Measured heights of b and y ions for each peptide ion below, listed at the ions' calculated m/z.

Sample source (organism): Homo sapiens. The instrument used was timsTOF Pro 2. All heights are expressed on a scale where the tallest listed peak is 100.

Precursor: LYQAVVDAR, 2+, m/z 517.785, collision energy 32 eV
246.156 100 y2
277.155 56 b2
361.183 31 y3
405.213 40 b3
460.251 50 y4
476.250 54 b4
559.320 60 y5
575.319 24 b5
630.357 52 y6
758.416 97 y7
921.479 28 y8

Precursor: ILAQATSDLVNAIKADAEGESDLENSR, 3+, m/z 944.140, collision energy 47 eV
227.175 89 b2
298.213 58 b3
376.194 44 y3
426.271 62 b4
497.308 39 b5
505.237 56 y4
598.356 7 b6
618.321 38 y5
685.388 29 b7
760.845 65 y14++
800.415 41 b8
820.380 60 y7
909.927 32 y17++
913.499 39 b9
949.422 31 y8
959.461 40 y18++
1006.444 50 y9
1073.517 74 y20++
1117.033 51 y21++
1126.610 35 b11
1135.486 26 y10
1167.556 100 y22++
1203.075 74 y23++
1206.523 43 y11
1267.104 31 y24++
1285.135 49 b25++
1302.623 68 y25++
1321.550 38 y12
1359.165 64 y26++
1392.587 32 y13
1520.682 26 y14

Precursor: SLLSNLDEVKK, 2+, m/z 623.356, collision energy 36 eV
275.208 50 y2
314.207 43 b3
374.276 38 y3
401.239 45 b4
503.319 27 y4
515.282 41 b5
618.346 29 y5
628.366 38 b6
731.430 67 y6
845.473 35 y7
932.505 54 y8
1045.589 100 y9

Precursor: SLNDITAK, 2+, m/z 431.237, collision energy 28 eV
201.123 5 b2
218.150 6 y2
315.166 3 b3
319.198 19 y3
430.193 7 b4
432.282 14 y4
543.277 4 b5
547.309 23 y5
644.325 38 b6
661.352 100 y6
774.436 9 y7

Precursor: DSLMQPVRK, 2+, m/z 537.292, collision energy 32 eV
303.214 21 y2
316.150 49 b3
402.282 36 y3
447.191 41 b4
499.335 95 y4
575.249 28 b5
627.394 100 y5
758.434 69 y6
871.518 56 y7
927.472 21 b8

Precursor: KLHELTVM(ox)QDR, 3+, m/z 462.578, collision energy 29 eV
290.146 98 y2
361.713 50 b6++
379.245 68 b3
418.204 100 y3
504.245 68 y8++
508.288 55 b4
565.240 100 y4
572.774 57 y9++
621.372 53 b5
664.308 28 y5
722.420 45 b6
765.356 56 y6
1007.483 11 y8

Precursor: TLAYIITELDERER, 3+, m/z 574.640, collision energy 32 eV
215.139 42 b2
449.239 38 b4
580.799 38 y9++
589.305 32 y4
637.341 46 y10++
675.408 23 b6
704.332 42 y5
718.873 31 y11++
754.391 100 y12++
810.933 57 y13++
1047.506 28 y8
1160.591 12 y9

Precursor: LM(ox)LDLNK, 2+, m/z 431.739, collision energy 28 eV
261.127 52 b2
374.240 33 y3
489.238 58 b4
489.267 56 y4
602.322 74 b5
602.351 100 y5
749.386 64 y6

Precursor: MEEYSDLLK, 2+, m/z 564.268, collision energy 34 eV
390.133 24 b3
575.340 69 y5
738.403 100 y6
755.255 74 b6
867.446 82 y7
996.488 68 y8

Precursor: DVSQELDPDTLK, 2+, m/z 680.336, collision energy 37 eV
361.245 23 y3
573.324 51 y5
688.351 100 y6
801.435 56 y7
930.478 50 y8
1058.536 55 y9
1145.568 38 y10